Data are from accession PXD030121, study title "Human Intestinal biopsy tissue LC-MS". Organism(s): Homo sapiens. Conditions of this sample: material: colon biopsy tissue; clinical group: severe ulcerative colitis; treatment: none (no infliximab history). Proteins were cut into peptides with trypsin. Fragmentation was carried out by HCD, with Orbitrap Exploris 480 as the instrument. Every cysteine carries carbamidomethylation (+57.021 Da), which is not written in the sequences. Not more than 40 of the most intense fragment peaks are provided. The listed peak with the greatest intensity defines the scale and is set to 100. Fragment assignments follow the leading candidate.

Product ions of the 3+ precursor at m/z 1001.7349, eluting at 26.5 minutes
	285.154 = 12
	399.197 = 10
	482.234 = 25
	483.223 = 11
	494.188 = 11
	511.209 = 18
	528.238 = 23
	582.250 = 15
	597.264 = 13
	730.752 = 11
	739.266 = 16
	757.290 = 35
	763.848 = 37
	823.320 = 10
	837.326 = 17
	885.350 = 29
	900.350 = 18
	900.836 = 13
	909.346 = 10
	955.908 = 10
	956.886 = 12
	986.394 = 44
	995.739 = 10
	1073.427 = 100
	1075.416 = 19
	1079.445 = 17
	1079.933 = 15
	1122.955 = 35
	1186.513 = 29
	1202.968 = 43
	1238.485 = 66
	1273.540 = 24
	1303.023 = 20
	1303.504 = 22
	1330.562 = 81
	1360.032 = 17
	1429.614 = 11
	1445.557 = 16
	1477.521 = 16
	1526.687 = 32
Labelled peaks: 482.234 y4, 597.264 y5 +D, 757.290 y6 +C, 885.350 y7 +Q, 986.394 y8 +T, 1073.427 y9 +S, 1186.513 y10 +L, 1273.540 y11 +S, 1330.562 y12 +G, 1429.614 y13 +V, 1526.687 y14 +P, 763.848 y14++, 955.908 y17++ +HCS, 1079.445 y19++ +SC, 1122.955 y20++ +S, 1202.968 y21++ +C, 1238.485 y22++ +A, 1303.023 y23++ +E, 1360.032 y24++ +N, 1445.557 y26++ +GN, 285.154 b3 +LGN, 399.197 b4 +N, 528.238 b5 +E, 1477.521 b13, 739.266 b13++, 837.326 b15++ +PV, 909.346 b17++ +GS, 511.209 b5-NH3, 582.250 b6-NH3, 730.752 b13-NH3++, 900.350 b17-H2O++, 900.836 b17-NH3++, 956.886 b18-H2O++, 995.739 precursor-H2O+++
Interpretation: LGNNEACSSCHCSPVGSLSTQCDSYGR
Estimated confidence: 0.99
Competing matches: none in contention
Share of listed intensity explained: 91%
Bonds covered: 19 of 26
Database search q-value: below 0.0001
Protein match: Laminin subunit gamma-1 (LAMC1, P11047)
Observed mass: 3002.183 Da
Order not fixed by the main ion series: G2-N3, S9-C10, H11-S13, S24-R27